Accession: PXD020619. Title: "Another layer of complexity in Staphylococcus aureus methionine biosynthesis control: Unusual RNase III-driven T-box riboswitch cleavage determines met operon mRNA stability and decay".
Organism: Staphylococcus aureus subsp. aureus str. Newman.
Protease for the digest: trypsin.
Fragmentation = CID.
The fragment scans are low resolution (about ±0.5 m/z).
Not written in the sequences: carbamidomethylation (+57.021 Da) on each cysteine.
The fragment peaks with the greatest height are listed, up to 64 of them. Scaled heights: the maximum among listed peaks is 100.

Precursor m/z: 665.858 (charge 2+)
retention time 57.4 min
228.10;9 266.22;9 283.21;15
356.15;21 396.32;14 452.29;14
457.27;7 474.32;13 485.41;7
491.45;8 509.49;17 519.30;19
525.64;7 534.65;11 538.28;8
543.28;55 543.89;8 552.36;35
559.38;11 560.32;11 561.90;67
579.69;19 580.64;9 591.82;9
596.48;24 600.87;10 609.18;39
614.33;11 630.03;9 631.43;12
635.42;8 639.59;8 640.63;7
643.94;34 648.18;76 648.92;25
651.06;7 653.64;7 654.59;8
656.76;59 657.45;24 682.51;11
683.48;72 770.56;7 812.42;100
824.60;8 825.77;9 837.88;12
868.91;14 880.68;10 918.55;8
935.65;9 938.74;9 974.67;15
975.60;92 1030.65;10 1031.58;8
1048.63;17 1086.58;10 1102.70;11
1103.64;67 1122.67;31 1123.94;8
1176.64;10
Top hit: LNQYESSLIQK(+8)
Certainty: 99%
Chemical formula: C52[13C]6H95N13[15N]2O20
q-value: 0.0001
Source protein: N5-carboxyaminoimidazole ribonucleotide mutase (purE, A0A0H3K7Y1)
Protein positions: 141-151
Precursor neutral mass: 1329.701 Da
Order taken from the database: none
Marked peaks:
| m/z | ion |
|---|---|
| 228.10 | b2 |
| 266.22 | y2-NH3 |
| 283.21 | y2 |
| 356.15 | b3 |
| 396.32 | y3 |
| 509.49 | y4 |
| 519.30 | b4 |
| 552.36 | y9 2+ |
| 596.48 | y5 |
| 609.18 | y10 2+ |
| 656.76 | parent-H2O 2+ |
| 683.48 | y6 |
| 812.42 | y7 |
| 918.55 | b8-NH3 |
| 975.60 | y8 |
| 1030.65 | b9-H2O |
| 1048.63 | b9 |
| 1086.58 | y9-NH3 |
| 1103.64 | y9 |
| 1176.64 | b10 |